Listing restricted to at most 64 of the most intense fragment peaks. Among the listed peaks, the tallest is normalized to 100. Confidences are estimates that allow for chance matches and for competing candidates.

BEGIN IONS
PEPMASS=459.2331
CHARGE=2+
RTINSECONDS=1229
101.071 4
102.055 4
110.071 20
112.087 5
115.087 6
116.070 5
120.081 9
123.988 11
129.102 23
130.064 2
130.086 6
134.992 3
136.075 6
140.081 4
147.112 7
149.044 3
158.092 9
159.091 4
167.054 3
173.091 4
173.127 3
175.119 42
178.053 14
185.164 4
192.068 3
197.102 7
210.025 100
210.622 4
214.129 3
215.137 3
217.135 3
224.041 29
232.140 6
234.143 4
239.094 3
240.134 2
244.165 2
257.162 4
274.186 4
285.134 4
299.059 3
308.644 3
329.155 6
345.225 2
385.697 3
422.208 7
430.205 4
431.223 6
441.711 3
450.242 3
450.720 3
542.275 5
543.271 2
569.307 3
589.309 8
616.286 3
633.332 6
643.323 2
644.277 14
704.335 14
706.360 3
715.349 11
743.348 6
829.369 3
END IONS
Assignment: GRDEWVR
Reliability: 0.65
Alternatives: none close
Ions assigned:
  175.119 y1
  274.186 y2
  589.309 y4
  704.335 y5
  214.129 b2
  329.155 b3
  644.277 b5
  743.348 b6
  158.092 y1-NH3
  257.162 y2-NH3
  422.208 y6-NH3++
  197.102 b2-NH3
  616.286 a5
  715.349 a6
  450.720 parent-NH3++
  102.055 immonium E
  112.087 immonium R-NH3
  159.091 immonium W

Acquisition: Enzyme used for proteolysis: trypsin. The instrument used was Q Exactive HF.